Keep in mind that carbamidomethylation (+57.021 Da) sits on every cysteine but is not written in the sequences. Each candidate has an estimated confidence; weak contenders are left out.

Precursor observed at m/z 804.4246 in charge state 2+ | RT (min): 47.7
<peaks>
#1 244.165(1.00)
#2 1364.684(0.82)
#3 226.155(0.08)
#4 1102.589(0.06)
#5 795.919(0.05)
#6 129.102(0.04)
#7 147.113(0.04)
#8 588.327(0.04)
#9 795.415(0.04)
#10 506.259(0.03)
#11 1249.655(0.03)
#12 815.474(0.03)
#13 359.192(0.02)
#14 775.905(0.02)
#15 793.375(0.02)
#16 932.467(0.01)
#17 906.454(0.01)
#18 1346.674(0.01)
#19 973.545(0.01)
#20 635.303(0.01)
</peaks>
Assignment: FGIDRILSAEFDPK
Estimated probability: 0.99
Modified residues: none | Elemental formula: C74H114N18O22 | Calculated mass: 1606.8355 Da | Error: -0.5 ppm | Matched intensity: 99% | Observed mass: 1606.835 Da | Order taken from the database: F1-D4, R5-I6, S8-A9
Fragment ions: y1-H2O (129.10); y1 (147.11); y2-H2O (226.16); y2 (244.17); y3 (359.19); y4 (506.26); y10^2+ (588.33); y5 (635.30); y7 (793.38); p-H2O^2+ (795.42); p-NH3^2+ (795.92); b7 (815.47); y8 (906.45); b9 (973.55); b10 (1102.59); b11 (1249.66); b12-H2O (1346.67); b12 (1364.68)

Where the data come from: Experimental condition: run type: standard. The method of fragmentation was HCD. No biological sample was used; the peptides were synthesised.